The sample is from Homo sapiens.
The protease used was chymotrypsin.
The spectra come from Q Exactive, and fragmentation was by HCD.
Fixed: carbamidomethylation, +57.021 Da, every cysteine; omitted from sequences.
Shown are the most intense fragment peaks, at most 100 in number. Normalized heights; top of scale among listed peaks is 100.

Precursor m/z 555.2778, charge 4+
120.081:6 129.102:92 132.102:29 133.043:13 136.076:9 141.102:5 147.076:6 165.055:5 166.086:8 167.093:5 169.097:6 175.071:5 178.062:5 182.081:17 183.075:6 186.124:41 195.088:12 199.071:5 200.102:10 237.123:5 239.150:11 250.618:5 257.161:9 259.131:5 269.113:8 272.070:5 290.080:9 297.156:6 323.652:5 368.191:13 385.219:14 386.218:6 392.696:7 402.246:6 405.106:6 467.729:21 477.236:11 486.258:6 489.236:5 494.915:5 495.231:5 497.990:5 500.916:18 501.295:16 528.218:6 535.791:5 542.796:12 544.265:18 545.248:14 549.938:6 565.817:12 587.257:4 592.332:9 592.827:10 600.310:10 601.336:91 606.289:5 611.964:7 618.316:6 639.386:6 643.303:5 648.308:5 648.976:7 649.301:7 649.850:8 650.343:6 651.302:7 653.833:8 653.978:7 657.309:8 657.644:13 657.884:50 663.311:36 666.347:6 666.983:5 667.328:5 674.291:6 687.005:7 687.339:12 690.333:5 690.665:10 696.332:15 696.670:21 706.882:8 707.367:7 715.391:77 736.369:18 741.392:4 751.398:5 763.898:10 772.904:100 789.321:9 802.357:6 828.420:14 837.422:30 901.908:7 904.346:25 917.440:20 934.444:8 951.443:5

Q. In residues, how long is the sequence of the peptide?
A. 19 amino acid residues.

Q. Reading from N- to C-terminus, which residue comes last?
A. Leucine or isoleucine, symbol L/I.

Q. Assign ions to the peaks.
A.
b3-H2O++ 120.08
y1 132.10
imm C(cam) 133.04
b2-NH3 169.10
b2 186.12
int. AQ 200.10
b3-H2O 239.15
b3 257.16
int. CE-H2O 272.07
int. CE 290.08
b4-NH3 368.19
b4 385.22
int. CED 405.11
y8++ 501.30
b5-NH3 528.22
y5-NH3 544.27
b5 545.25
y9++ 565.82
y10-H2O++ 592.33
y10-NH3++ 592.83
y10++ 601.34
y15+++ 611.96
y11++ 657.88
b17+++ 663.31
b6 674.29
b18+++ 696.33
b18+++ iso1 696.67
y12-NH3++ 706.88
y12++ 715.39
y13-H2O++ 763.90
y13++ 772.90
b7 789.32
y14-H2O++ 828.42
y14++ 837.42
b8 904.35
y15++ 917.44

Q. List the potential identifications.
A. GKAQCEDDLAEKRRSNEVL, 0.99

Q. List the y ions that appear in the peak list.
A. y1, y8, y9, y10, y11, y12, y13, y14 and y15.

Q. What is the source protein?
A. Aspartyl/asparaginyl beta-hydroxylase (ASPH, Q12797), residues 380 to 398.

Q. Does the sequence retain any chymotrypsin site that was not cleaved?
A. The peptide has 1, after L9.